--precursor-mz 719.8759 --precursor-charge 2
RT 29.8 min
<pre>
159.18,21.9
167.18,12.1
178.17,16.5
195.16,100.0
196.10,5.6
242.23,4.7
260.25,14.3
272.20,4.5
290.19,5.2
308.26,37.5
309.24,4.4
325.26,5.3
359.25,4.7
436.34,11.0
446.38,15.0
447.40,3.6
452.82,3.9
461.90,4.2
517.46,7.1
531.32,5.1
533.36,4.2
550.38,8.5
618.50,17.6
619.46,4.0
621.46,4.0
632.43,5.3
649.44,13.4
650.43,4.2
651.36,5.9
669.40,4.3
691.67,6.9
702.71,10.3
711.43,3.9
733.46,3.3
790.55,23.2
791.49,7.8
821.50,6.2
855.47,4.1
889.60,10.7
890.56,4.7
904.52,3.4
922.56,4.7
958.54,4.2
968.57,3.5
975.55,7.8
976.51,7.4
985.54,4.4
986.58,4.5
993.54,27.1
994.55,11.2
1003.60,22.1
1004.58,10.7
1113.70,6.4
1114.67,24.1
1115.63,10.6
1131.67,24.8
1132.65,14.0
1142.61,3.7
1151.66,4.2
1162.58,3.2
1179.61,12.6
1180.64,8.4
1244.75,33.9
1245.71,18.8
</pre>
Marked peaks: 260.25 = y2 +IK, 446.38 = y3 +W, 517.46 = y4 +A, 618.50 = y5 +T, 733.46 = y6 +D, 790.55 = y7 +G, 889.60 = y8 +V, 1003.60 = y9 +N, 1131.67 = y10 +Q, 1244.75 = y11 +I, 691.67 = y12²⁺ +H, 195.16 = b2 +GH, 308.26 = b3 +I, 436.34 = b4 +Q, 550.38 = b5 +N, 649.44 = b6 +V, 821.50 = b8 +GD, 922.56 = b9 +T, 993.54 = b10 +A, 1179.61 = b11 +W, 242.23 = y2-H2O, 985.54 = y9-H2O, 986.58 = y9-NH3, 1113.70 = y10-H2O, 1114.67 = y10-NH3, 178.17 = b2-NH3, 290.19 = b3-H2O, 533.36 = b5-NH3, 632.43 = b6-NH3, 904.52 = b9-H2O, 975.55 = b10-H2O, 1162.58 = b11-NH3, 167.18 = a2, 621.46 = a6, 1151.66 = a11, 159.18 = imm(W), 447.40 = y3+i, 619.46 = y5+i, 650.43 = b6+i, 791.49 = y7+i, 890.56 = y8+i, 994.55 = b10+i, 1004.58 = y9+i, 1115.63 = y10-NH3+i, 1132.65 = y10+i, 1180.64 = b11+i, 1245.71 = y11+i
Peptide call: GHIQNVGDTAWIK
Estimated probability: 0.99
PTMs: none
Precursor error: +0.5 ppm
Intensity explained: 88%
Backbone bonds with an ion: 11 of 12
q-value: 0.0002
Observed mass: 1437.737 Da
Order not shown by the fragments: I12-K13

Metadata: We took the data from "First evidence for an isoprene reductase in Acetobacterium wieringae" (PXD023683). Digestion enzyme: trypsin. Note that the data were acquired on Orbitrap Fusion Lumos with HCD fragmentation. Expect fragment mass errors of up to 0.5 m/z.